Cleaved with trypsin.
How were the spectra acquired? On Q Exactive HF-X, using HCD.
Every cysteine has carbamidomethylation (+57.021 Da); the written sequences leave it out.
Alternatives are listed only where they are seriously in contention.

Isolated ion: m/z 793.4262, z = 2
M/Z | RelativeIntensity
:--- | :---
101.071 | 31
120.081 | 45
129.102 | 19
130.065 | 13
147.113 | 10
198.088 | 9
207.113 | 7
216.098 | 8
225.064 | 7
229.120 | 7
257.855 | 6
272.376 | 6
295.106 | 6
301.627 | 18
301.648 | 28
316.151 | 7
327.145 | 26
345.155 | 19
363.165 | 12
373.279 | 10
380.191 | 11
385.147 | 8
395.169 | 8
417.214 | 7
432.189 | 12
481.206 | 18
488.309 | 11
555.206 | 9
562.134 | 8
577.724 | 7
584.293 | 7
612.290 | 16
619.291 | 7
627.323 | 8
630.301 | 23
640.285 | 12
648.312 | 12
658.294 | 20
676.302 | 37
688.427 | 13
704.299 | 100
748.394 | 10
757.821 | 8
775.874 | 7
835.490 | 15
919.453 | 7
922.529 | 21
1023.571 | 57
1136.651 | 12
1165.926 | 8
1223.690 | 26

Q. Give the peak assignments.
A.
- imm Q, 101.071
- imm F, 120.081
- y1-H2O, 129.102
- y1, 147.113
- a2, 207.113
- internal-SID, 316.151
- b3-H2O, 345.155
- b3, 363.165
- y3, 373.279
- b4-H2O, 432.189
- y4, 488.309
- y6, 688.427
- y7, 835.490
- y8, 922.529
- y9, 1023.571
- y10, 1136.651
- y11, 1223.690

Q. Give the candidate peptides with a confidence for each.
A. {"FSQSITSFSIDLLK": "99%"}

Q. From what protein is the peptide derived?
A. MGC86518 protein (serpinf2.S, Q66IN0), residues 329 to 342.

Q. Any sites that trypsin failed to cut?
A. The peptide contains none.

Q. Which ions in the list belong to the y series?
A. y1, y3, y4, y6, y7, y8, y9, y10 and y11.

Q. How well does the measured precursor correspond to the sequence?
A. Error -1.3 ppm vs. calculated m/z 793.4272.